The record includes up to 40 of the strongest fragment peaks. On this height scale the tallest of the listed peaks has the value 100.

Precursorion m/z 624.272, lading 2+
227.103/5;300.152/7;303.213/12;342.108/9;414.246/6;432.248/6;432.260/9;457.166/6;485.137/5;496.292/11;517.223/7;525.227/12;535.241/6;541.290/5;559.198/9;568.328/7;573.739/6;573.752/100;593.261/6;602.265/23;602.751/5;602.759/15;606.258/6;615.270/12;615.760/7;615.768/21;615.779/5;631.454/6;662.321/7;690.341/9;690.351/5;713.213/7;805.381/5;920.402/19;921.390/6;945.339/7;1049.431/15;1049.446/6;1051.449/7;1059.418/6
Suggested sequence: TPEDDEEEKR
Probability correct: 99%
Other contenders: nothing close
Modified residues: none
Formula: C49H78N14O24
Calculated monoisotopic mass: 1246.5313 Da
Share of listed intensity explained: 48%
Backbone bonds with an ion: 7 of 9
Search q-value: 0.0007
Protein: Mitochondrial inner membrane m-AAA protease component paraplegin (Spg7, Q3ULF4)
Protein positions: 120-129
Protein's organism: Mus musculus
Measured neutral mass: 1246.529 Da
Order not shown by the fragments: K9-R10
Peak annotations:
y9(2+)	573.752
y7	920.402
y2	303.213
y8(2+)	525.227
parent-18(2+)	615.270
y3	432.260
y5	690.341
b8	945.339
parent-17(2+)	615.760
y3-18	414.246
y8	1049.446
internal PE	227.103
y6	805.381

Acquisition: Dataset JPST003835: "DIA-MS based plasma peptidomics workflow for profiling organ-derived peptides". The sample material stems from Mus musculus. Enzyme field: none; sample not digested. The mass spectrometer used for acquisition was timsTOF HT.